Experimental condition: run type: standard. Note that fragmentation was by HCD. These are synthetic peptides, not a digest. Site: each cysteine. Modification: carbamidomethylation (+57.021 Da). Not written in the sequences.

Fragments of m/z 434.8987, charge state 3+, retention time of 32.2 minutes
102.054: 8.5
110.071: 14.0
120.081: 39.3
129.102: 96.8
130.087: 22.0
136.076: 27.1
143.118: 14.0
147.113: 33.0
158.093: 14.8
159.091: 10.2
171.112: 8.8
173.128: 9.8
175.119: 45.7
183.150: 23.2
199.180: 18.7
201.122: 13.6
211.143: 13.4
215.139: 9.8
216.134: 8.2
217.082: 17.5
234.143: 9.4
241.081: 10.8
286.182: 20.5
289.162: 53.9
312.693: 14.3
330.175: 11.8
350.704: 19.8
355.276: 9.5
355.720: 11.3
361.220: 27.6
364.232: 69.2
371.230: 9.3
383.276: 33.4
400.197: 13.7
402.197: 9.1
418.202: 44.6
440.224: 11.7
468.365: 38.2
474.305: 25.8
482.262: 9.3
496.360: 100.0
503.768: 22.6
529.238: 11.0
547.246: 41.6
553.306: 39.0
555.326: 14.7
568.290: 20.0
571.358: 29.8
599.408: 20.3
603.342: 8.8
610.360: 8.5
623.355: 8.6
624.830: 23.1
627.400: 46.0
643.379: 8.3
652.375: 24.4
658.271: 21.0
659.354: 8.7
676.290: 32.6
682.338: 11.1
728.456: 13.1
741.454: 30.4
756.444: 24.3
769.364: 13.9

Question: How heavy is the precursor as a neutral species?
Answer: Mass (neutral) 1301.674 Da, computed as (m/z − 1.00728) × 3.

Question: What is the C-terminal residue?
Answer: Arginine (R).

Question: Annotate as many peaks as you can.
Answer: [(175.119, "y1"), (289.162, "y3"), (418.202, "y4"), (547.246, "y5"), (676.290, "y6"), (383.276, "b3"), (496.360, "b4"), (627.400, "b5"), (756.444, "b6"), (158.093, "y1-NH3"), (400.197, "y4-H2O"), (529.238, "y5-H2O"), (468.365, "a4"), (599.408, "a5"), (102.054, "E immonium")]

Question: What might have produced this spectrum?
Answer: RLLLMEEEGGR 99%

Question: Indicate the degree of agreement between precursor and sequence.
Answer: Using the theoretical m/z of 434.8993, one obtains an error of -1.5 ppm.

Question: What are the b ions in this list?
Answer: b3, b4, b5 and b6.